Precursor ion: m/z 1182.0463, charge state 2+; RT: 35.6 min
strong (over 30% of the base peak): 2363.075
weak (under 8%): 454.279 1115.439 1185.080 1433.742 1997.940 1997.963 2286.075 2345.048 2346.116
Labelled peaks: 454.28 y(4), 1115.44 b(10), 1433.74 y(13), 1997.96 y(18), 2363.08 parent
Call: SYDMNYGVNAPYASVNYHIGK (low)
Precursor neutral mass: 2362.078 Da

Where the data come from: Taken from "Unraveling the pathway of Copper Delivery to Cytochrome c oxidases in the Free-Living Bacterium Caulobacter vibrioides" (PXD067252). The material is from Caulobacter vibrioides NA1000. Experimental condition: strain: NA1000; material: whole cells. Protein digestion was performed with trypsin. Instrument for these spectra: timsTOF Pro.